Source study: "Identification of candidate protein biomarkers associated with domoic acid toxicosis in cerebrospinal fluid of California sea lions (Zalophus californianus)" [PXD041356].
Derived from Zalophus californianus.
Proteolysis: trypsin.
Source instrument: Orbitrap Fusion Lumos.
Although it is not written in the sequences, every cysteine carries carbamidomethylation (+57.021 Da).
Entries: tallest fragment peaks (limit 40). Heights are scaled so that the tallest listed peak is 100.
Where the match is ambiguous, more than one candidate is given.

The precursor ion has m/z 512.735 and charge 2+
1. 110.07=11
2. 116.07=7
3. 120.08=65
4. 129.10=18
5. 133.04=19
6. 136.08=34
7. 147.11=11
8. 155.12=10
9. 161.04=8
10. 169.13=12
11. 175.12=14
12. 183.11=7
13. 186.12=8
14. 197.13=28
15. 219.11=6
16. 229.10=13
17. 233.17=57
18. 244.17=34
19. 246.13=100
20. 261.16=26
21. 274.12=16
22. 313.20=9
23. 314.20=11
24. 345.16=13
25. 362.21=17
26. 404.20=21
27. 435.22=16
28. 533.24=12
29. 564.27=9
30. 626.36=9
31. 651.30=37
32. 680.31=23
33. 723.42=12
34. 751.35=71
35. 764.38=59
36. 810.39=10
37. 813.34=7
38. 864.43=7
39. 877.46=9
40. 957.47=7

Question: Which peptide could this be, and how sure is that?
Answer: CLAFECPK [99%]

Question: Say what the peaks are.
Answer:
| m/z | ion |
|---|---|
| 147.11 | y1+ |
| 244.17 | y2+ |
| 404.20 | y3+ |
| 533.24 | y4+ |
| 680.31 | y5+ |
| 751.35 | y6+ |
| 864.43 | y7+ |
| 274.12 | b2+ |
| 345.16 | b3+ |
| 129.10 | y1-H2O+ |
| 133.04 | a1+ |
| 246.13 | a2+ |
| 219.11 | int. AF |
| 120.08 | F immonium |